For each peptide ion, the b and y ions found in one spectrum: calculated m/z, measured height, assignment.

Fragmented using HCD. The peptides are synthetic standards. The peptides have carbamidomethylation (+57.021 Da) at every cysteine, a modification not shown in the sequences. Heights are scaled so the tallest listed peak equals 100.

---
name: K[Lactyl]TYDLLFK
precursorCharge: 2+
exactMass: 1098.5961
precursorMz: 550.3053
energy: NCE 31
ms2:
  - MZ: 798.440
    RelativeIntensity: 100
    label: "y6"
  - MZ: 147.113
    RelativeIntensity: 87
    label: "y1"
  - MZ: 294.181
    RelativeIntensity: 82
    label: "y2"
  - MZ: 899.487
    RelativeIntensity: 74
    label: "y7"
  - MZ: 302.171
    RelativeIntensity: 42
    label: "b2"
  - MZ: 407.265
    RelativeIntensity: 32
    label: "y3"
  - MZ: 635.376
    RelativeIntensity: 27
    label: "y5"
  - MZ: 520.349
    RelativeIntensity: 22
    label: "y4"
  - MZ: 580.261
    RelativeIntensity: 22
    label: "b4"
  - MZ: 693.345
    RelativeIntensity: 9
    label: "b5"
  - MZ: 465.234
    RelativeIntensity: 8
    label: "b3"
  - MZ: 806.429
    RelativeIntensity: 4
    label: "b6"
  - MZ: 318.192
    RelativeIntensity: 2
    label: "y5 2+"
  - MZ: 347.176
    RelativeIntensity: 1
    label: "b5 2+"

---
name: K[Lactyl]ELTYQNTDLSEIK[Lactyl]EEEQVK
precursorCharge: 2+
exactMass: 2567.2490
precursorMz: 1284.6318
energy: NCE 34
ms2:
  - MZ: 330.166
    RelativeIntensity: 100
    label: "b2"
  - MZ: 443.250
    RelativeIntensity: 61
    label: "b3"
  - MZ: 961.484
    RelativeIntensity: 37
    label: "y7"
  - MZ: 761.368
    RelativeIntensity: 29
    label: "y6"
  - MZ: 632.325
    RelativeIntensity: 29
    label: "y5"
  - MZ: 1290.642
    RelativeIntensity: 29
    label: "y10"
  - MZ: 503.282
    RelativeIntensity: 19
    label: "y4"
  - MZ: 544.298
    RelativeIntensity: 18
    label: "b4"
  - MZ: 1074.568
    RelativeIntensity: 17
    label: "y8"
  - MZ: 1518.753
    RelativeIntensity: 14
    label: "y12"
  - MZ: 1733.844
    RelativeIntensity: 14
    label: "y14"
  - MZ: 1403.726
    RelativeIntensity: 13
    label: "y11"
  - MZ: 1619.801
    RelativeIntensity: 13
    label: "y13"
  - MZ: 246.181
    RelativeIntensity: 12
    label: "y2"
  - MZ: 1203.610
    RelativeIntensity: 10
    label: "y9"
  - MZ: 374.240
    RelativeIntensity: 9
    label: "y3"
  - MZ: 147.113
    RelativeIntensity: 8
    label: "y1"
  - MZ: 1861.903
    RelativeIntensity: 5
    label: "y15"
  - MZ: 707.361
    RelativeIntensity: 3
    label: "b5"

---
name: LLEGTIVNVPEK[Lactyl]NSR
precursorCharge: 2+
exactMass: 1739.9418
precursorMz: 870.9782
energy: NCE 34
ms2:
  - MZ: 802.405
    RelativeIntensity: 100
    label: "y6"
  - MZ: 1114.585
    RelativeIntensity: 79
    label: "y9"
  - MZ: 1015.517
    RelativeIntensity: 70
    label: "y8"
  - MZ: 1227.669
    RelativeIntensity: 28
    label: "y10"
  - MZ: 901.474
    RelativeIntensity: 21
    label: "y7"
  - MZ: 227.175
    RelativeIntensity: 18
    label: "b2"
  - MZ: 1385.738
    RelativeIntensity: 15
    label: "y12"
  - MZ: 1514.781
    RelativeIntensity: 13
    label: "y13"
  - MZ: 1328.717
    RelativeIntensity: 12
    label: "y11"
  - MZ: 576.310
    RelativeIntensity: 9
    label: "y4"
  - MZ: 175.119
    RelativeIntensity: 9
    label: "y1"
  - MZ: 514.287
    RelativeIntensity: 7
    label: "b5"
  - MZ: 376.194
    RelativeIntensity: 4
    label: "y3"
  - MZ: 814.436
    RelativeIntensity: 4
    label: "y14 2+"
  - MZ: 356.218
    RelativeIntensity: 4
    label: "b3"
  - MZ: 705.353
    RelativeIntensity: 3
    label: "y5"
  - MZ: 627.371
    RelativeIntensity: 3
    label: "b6"
  - MZ: 840.483
    RelativeIntensity: 2
    label: "b8"
  - MZ: 262.151
    RelativeIntensity: 2
    label: "y2"
  - MZ: 939.551
    RelativeIntensity: 2
    label: "b9"
  - MZ: 413.239
    RelativeIntensity: 1
    label: "b4"

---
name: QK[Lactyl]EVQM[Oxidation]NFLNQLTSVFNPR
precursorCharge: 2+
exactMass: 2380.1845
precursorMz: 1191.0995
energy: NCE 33
ms2:
  - MZ: 272.172
    RelativeIntensity: 100
    label: "y2"
  - MZ: 1175.617
    RelativeIntensity: 76
    label: "y10"
  - MZ: 1288.701
    RelativeIntensity: 65
    label: "y11"
  - MZ: 719.383
    RelativeIntensity: 64
    label: "y6"
  - MZ: 533.283
    RelativeIntensity: 63
    label: "y4"
  - MZ: 820.431
    RelativeIntensity: 56
    label: "y7"
  - MZ: 933.515
    RelativeIntensity: 49
    label: "y8"
  - MZ: 329.182
    RelativeIntensity: 42
    label: "b2"
  - MZ: 458.225
    RelativeIntensity: 39
    label: "b3"
  - MZ: 386.215
    RelativeIntensity: 38
    label: "y3"
  - MZ: 1061.574
    RelativeIntensity: 35
    label: "y9"
  - MZ: 1549.812
    RelativeIntensity: 32
    label: "y13"
  - MZ: 1435.769
    RelativeIntensity: 28
    label: "y12"
  - MZ: 632.352
    RelativeIntensity: 26
    label: "y5"
  - MZ: 175.119
    RelativeIntensity: 26
    label: "y1"
  - MZ: 1824.906
    RelativeIntensity: 11
    label: "y15"
  - MZ: 1696.848
    RelativeIntensity: 8
    label: "y14"
  - MZ: 557.293
    RelativeIntensity: 7
    label: "b4"

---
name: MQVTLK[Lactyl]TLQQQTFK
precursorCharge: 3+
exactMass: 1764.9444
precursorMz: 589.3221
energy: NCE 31
ms2:
  - MZ: 260.106
    RelativeIntensity: 100
    label: "b2"
  - MZ: 779.405
    RelativeIntensity: 72
    label: "y6"
  - MZ: 651.346
    RelativeIntensity: 64
    label: "y5"
  - MZ: 993.536
    RelativeIntensity: 56
    label: "y8"
  - MZ: 147.113
    RelativeIntensity: 55
    label: "y1"
  - MZ: 573.307
    RelativeIntensity: 51
    label: "b5"
  - MZ: 395.229
    RelativeIntensity: 39
    label: "y3"
  - MZ: 892.489
    RelativeIntensity: 37
    label: "y7"
  - MZ: 359.175
    RelativeIntensity: 32
    label: "b3"
  - MZ: 523.287
    RelativeIntensity: 23
    label: "y4"
  - MZ: 460.222
    RelativeIntensity: 19
    label: "b4"
  - MZ: 294.181
    RelativeIntensity: 17
    label: "y2"
  - MZ: 387.215
    RelativeIntensity: 13
    label: "b6 2+"
  - MZ: 773.423
    RelativeIntensity: 12
    label: "b6"
  - MZ: 446.748
    RelativeIntensity: 12
    label: "y7 2+"
  - MZ: 874.470
    RelativeIntensity: 11
    label: "b7"
  - MZ: 1193.652
    RelativeIntensity: 9
    label: "y9"
  - MZ: 390.206
    RelativeIntensity: 9
    label: "y6 2+"
  - MZ: 597.330
    RelativeIntensity: 7
    label: "y9 2+"
  - MZ: 262.147
    RelativeIntensity: 4
    label: "y4 2+"
  - MZ: 437.739
    RelativeIntensity: 2
    label: "b7 2+"
  - MZ: 686.369
    RelativeIntensity: 2
    label: "b11 2+"
  - MZ: 753.930
    RelativeIntensity: 1
    label: "y12 2+"
  - MZ: 558.310
    RelativeIntensity: 1
    label: "b9 2+"
  - MZ: 1115.613
    RelativeIntensity: 1
    label: "b9"

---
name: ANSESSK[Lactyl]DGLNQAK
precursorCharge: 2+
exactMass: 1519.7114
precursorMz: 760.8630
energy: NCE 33
ms2:
  - MZ: 1119.564
    RelativeIntensity: 100
    label: "y10"
  - MZ: 745.384
    RelativeIntensity: 77
    label: "y7"
  - MZ: 630.357
    RelativeIntensity: 63
    label: "y6"
  - MZ: 147.113
    RelativeIntensity: 61
    label: "y1"
  - MZ: 186.087
    RelativeIntensity: 53
    label: "b2"
  - MZ: 1032.532
    RelativeIntensity: 50
    label: "y9"
  - MZ: 945.500
    RelativeIntensity: 42
    label: "y8"
  - MZ: 460.251
    RelativeIntensity: 34
    label: "y4"
  - MZ: 668.323
    RelativeIntensity: 31
    label: "y12 2+"
  - MZ: 273.119
    RelativeIntensity: 30
    label: "b3"
  - MZ: 1335.639
    RelativeIntensity: 29
    label: "y12"
  - MZ: 218.150
    RelativeIntensity: 24
    label: "y2"
  - MZ: 1248.607
    RelativeIntensity: 16
    label: "y11"
  - MZ: 346.208
    RelativeIntensity: 13
    label: "y3"
  - MZ: 573.336
    RelativeIntensity: 10
    label: "y5"
  - MZ: 473.254
    RelativeIntensity: 8
    label: "y8 2+"
  - MZ: 402.162
    RelativeIntensity: 8
    label: "b4"

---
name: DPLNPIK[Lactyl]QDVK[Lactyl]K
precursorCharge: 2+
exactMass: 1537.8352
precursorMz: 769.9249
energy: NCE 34
ms2:
  - MZ: 1099.636
    RelativeIntensity: 100
    label: "y8"
  - MZ: 326.171
    RelativeIntensity: 34
    label: "b3"
  - MZ: 889.499
    RelativeIntensity: 33
    label: "y6"
  - MZ: 213.087
    RelativeIntensity: 32
    label: "b2"
  - MZ: 1213.679
    RelativeIntensity: 30
    label: "y9"
  - MZ: 440.214
    RelativeIntensity: 28
    label: "b4"
  - MZ: 147.113
    RelativeIntensity: 24
    label: "y1"
  - MZ: 347.229
    RelativeIntensity: 20
    label: "y2"
  - MZ: 689.383
    RelativeIntensity: 19
    label: "y5"
  - MZ: 1002.583
    RelativeIntensity: 14
    label: "y7"
  - MZ: 561.324
    RelativeIntensity: 14
    label: "y4"
  - MZ: 550.322
    RelativeIntensity: 14
    label: "y8 2+"
  - MZ: 446.297
    RelativeIntensity: 11
    label: "y3"
  - MZ: 1326.763
    RelativeIntensity: 7
    label: "y10"
  - MZ: 537.267
    RelativeIntensity: 5
    label: "b5"

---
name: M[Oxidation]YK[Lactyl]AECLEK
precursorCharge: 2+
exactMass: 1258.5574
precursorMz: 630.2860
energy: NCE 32
ms2:
  - MZ: 147.113
    RelativeIntensity: 100
    label: "y1"
  - MZ: 276.155
    RelativeIntensity: 44
    label: "y2"
  - MZ: 511.222
    RelativeIntensity: 23
    label: "b3"
  - MZ: 311.106
    RelativeIntensity: 13
    label: "b2"
  - MZ: 389.239
    RelativeIntensity: 12
    label: "y3"
  - MZ: 711.302
    RelativeIntensity: 7
    label: "b5"
  - MZ: 582.259
    RelativeIntensity: 6
    label: "b4"
  - MZ: 492.712
    RelativeIntensity: 2
    label: "b7 2+"

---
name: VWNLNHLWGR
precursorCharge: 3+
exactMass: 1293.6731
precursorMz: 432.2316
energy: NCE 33
ms2:
  - MZ: 418.220
    RelativeIntensity: 100
    label: "y3"
  - MZ: 531.304
    RelativeIntensity: 76
    label: "y4"
  - MZ: 782.406
    RelativeIntensity: 75
    label: "y6"
  - MZ: 668.363
    RelativeIntensity: 63
    label: "y5"
  - MZ: 175.119
    RelativeIntensity: 49
    label: "y1"
  - MZ: 232.140
    RelativeIntensity: 33
    label: "y2"
  - MZ: 505.270
    RelativeIntensity: 30
    label: "y8 2+"
  - MZ: 895.490
    RelativeIntensity: 29
    label: "y7"
  - MZ: 334.685
    RelativeIntensity: 23
    label: "y5 2+"
  - MZ: 1009.533
    RelativeIntensity: 20
    label: "y8"
  - MZ: 391.706
    RelativeIntensity: 15
    label: "y6 2+"
  - MZ: 286.155
    RelativeIntensity: 13
    label: "b2"
  - MZ: 598.310
    RelativeIntensity: 9
    label: "y9 2+"
  - MZ: 448.248
    RelativeIntensity: 9
    label: "y7 2+"